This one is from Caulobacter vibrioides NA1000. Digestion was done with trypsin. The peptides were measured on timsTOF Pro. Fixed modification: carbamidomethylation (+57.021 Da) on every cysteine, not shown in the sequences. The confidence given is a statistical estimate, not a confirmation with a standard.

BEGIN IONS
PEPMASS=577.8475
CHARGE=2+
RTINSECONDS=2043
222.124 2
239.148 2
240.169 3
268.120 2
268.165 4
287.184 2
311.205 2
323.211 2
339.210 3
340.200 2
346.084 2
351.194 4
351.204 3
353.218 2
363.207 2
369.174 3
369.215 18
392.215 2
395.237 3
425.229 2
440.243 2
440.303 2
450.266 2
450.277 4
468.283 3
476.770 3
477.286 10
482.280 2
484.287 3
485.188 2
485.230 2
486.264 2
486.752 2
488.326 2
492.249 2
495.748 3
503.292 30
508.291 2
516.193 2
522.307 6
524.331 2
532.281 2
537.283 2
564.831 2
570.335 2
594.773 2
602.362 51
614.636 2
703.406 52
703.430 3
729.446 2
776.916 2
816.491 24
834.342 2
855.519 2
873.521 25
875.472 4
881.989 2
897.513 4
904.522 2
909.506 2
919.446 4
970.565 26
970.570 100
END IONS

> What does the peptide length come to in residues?
The peptide has 12 residues.

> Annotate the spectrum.
y5 (503.292), y6 (602.362), y7 (703.406), y8 (816.491), y9 (873.521), y10 (970.570), y5-NH3 (486.264), int PGL (268.165), int PGLT (369.215), int PGLTV (468.283)

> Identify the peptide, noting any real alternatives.
IAPGLTVTGGLR - secure, 99%

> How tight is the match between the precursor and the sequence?
Computed m/z 577.8482, giving -1.3 ppm error.